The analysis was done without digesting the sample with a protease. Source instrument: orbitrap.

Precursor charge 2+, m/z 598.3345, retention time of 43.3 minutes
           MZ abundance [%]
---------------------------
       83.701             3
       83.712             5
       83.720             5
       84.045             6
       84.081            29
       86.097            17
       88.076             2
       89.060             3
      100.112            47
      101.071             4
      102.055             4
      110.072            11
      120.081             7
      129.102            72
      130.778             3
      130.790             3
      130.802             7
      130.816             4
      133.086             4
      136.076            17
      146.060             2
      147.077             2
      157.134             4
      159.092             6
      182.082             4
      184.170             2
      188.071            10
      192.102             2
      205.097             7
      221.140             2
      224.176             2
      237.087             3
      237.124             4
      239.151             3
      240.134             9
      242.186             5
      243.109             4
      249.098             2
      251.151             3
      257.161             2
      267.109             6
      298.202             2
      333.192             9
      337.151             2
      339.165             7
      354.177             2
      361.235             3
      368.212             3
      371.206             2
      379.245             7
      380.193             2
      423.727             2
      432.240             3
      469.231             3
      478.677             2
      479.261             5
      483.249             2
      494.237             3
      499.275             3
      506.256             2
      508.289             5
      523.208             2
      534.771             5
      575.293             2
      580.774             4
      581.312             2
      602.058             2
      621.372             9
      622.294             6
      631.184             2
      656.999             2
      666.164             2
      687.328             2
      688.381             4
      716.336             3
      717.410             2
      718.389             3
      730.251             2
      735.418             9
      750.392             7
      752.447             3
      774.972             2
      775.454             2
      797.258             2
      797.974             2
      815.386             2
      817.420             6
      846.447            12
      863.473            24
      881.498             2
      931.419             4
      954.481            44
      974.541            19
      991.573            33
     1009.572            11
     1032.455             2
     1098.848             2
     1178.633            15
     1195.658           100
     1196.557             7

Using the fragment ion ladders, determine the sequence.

Precursor m/z 598.3345, charge 2+, neutral mass 1194.654 Da.

Starting from water plus a proton (19.018), the y series reads from the C-terminus:
y1 205.097: +186.079 = W
y2 333.192: +128.095 = K
y4 575.293: +242.101 = a gap, perhaps N + Q
y5 688.381: +113.088 = L/I
y6 817.420: +129.039 = E
y7 954.481: +137.061 = H
What remains between the final y ion and the whole peptide (MH+)? 241.18 = a gap, perhaps K + L/I

Series: b; read from: N-terminus; start: a proton (1.007):
b2 242.186: +241.179 = a gap, perhaps K + L/I
b3 379.245: +137.059 = H
b4 508.289: +129.044 = E
b5 621.372: +113.083 = L/I
b6 735.418: +114.046 = N
b7 863.473: +128.055 = Q
b8 991.573: +128.100 = K
Step from the final b ion to the whole peptide (MH+ - H2O): 186.08 = W

Together the steps give {241.179}HELNQKW, with each open stretch written as its mass. L stands for leucine or isoleucine, which have the same mass.

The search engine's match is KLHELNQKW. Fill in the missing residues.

The gap of 241.179 is KL, calculated 241.179.
Total: 1194.651 Da calculated, 1194.654 Da from the precursor.

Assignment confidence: high
Annotation:
205.097	y1
333.192	y2
575.293	y4
688.381	y5
817.420	y6
954.481	y7
242.186	b2
379.245	b3
508.289	b4
621.372	b5
735.418	b6
368.212	b6++
863.473	b7
432.240	b7++
991.573	b8
469.231	y7-NH3++
224.176	b2-H2O
361.235	b3-H2O
717.410	b6-H2O
718.389	b6-NH3
846.447	b7-NH3
423.727	b7-NH3++
974.541	b8-NH3
1195.658	p
371.206	internal NQK
380.193	internal LHE
494.237	internal HELN
84.045	immonium E-H2O
84.081	immonium K-NH3
86.097	immonium L/I
101.071	immonium Q
102.055	immonium E
110.072	immonium H
159.092	immonium W